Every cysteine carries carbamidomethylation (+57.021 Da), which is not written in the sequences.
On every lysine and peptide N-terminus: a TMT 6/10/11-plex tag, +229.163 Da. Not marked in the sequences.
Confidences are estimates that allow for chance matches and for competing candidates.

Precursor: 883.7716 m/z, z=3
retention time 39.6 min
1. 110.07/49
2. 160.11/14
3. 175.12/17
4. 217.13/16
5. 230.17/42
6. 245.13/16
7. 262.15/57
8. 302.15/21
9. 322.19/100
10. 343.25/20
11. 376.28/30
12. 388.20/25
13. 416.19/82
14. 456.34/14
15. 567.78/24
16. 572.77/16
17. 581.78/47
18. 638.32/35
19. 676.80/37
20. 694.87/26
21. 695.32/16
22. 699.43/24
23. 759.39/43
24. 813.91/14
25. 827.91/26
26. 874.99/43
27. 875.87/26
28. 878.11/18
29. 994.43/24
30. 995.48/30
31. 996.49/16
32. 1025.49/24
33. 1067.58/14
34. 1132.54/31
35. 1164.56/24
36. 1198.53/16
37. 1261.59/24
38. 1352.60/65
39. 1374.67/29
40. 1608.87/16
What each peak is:
m/z 175.12: y1
m/z 322.19: y2
m/z 995.48: y8
m/z 1132.54: y9
m/z 1261.59: y10
m/z 1374.67: y11
m/z 1025.49: b7
m/z 581.78: b8++
m/z 638.32: b9++
m/z 694.87: b10++
m/z 759.39: b11++
m/z 827.91: b12++
m/z 1164.56: b18++
m/z 572.77: b8-H2O++
m/z 110.07: H immonium
m/z 230.17: cleaved tag
Interpretation: VANYCSTHLLEHITTNEDFR
Estimated confidence: probable
PTMs: only the fixed ones; Chemical formula: C112[13C]4H178N31[15N]O37S; Calculated mass: 2648.2856 Da; Precursor error: +2.8 ppm; Share of listed intensity explained: 46%; Cleavages seen: 8 of 19; Protein match: Protein phosphatase 1B (Ppm1b, P35815); Location: 67-86; Taxon: Rattus norvegicus; Residues the ladder does not order: V1-T7, I13-D18

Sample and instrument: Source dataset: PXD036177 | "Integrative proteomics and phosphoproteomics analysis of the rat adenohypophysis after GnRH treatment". Sample source (organism): Rattus norvegicus. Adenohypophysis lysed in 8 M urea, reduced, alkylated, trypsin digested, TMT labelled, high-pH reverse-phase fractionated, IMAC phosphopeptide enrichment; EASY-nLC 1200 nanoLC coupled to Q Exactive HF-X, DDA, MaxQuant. Recorded for this sample: material: adenohypophysis; multiplexed conditions: negative control and GnRH (gonadorelin) treated. The digestion used trypsin. Ion dissociation was performed by HCD.